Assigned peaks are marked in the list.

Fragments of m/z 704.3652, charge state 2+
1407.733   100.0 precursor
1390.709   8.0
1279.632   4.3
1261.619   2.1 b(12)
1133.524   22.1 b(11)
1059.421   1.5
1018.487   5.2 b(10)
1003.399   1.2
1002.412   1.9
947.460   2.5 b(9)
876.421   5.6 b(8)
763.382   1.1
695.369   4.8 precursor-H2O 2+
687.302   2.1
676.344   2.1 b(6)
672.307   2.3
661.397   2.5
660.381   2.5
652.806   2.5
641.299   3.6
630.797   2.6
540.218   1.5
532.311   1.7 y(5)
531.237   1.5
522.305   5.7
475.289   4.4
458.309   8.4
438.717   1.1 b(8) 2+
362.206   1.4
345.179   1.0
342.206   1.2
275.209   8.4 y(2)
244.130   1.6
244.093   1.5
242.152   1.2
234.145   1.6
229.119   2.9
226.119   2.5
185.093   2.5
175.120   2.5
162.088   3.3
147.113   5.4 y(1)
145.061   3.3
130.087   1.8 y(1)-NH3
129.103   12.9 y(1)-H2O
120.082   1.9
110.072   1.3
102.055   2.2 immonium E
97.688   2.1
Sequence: RVYGAEAEAADKK
Conf.: 99%
Modifications: none; Theoretical neutral mass: 1406.7154 Da; Intensity explained: 67%; Backbone bonds with an ion: 6 of 12; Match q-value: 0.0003; Stretches of unproven order: R1-E6, A7-E8

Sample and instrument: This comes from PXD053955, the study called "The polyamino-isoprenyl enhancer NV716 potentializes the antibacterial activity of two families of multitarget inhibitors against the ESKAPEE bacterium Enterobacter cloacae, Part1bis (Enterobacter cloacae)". Sample: Enterobacter cloacae. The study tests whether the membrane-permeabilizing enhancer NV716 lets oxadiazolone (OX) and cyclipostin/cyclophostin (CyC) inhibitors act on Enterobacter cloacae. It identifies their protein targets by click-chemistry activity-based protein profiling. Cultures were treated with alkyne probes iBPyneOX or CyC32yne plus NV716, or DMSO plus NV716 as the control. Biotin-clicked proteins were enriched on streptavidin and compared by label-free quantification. Proteins were proteolysed with trypsin. Mass spectrometer: Q Exactive Plus. Note that fragments of known charge are reported as if singly charged.